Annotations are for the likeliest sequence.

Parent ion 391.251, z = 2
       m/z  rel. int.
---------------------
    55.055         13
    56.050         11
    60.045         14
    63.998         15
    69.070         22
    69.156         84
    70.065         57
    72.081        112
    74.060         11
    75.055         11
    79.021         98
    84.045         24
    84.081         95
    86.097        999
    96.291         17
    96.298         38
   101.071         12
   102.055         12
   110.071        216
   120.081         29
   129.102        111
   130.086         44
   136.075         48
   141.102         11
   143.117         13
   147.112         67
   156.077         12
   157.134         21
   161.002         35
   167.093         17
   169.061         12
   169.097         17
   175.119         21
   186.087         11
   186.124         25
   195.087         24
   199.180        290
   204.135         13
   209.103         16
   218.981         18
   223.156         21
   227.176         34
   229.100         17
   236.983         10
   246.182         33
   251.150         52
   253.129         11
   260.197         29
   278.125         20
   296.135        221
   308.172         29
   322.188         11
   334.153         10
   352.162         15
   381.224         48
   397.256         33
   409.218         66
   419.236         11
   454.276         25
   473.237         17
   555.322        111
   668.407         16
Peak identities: imm. T at 74.060, imm. K-NH3 at 84.081, imm. L/I at 86.097, imm. H at 110.071, y1-H2O at 129.102, y1-NH3 at 130.086, y1 at 147.112, int(GH-CO) at 167.093, int(GH) at 195.087, a2 at 199.180, int(HL-CO) at 223.156, b2 at 227.176, int(HL) at 251.150, y2 at 260.197, int(TGH-H2O) at 278.125, int(TGH) at 296.135, int(GHL) at 308.172, y3 at 397.256, int(ITGH) at 409.218, y4 at 454.276, y5 at 555.322, y6 at 668.407
Assignment: LITGHLK
Confidence: 0.99
Also possible: n/a
Elemental formula: C36H64N10O9
Backbone bonds with an ion: 6 of 6
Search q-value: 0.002
Source protein: Siroheme synthase (cysG, P0AEA9)
Species: Escherichia coli
Observed mass: 780.487 Da
Order not shown by the fragments: none

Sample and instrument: In terms of species, the sample is from Escherichia coli. The protease here was trypsin. The mass spectrometer used was Q Exactive, with HCD as the fragmentation method.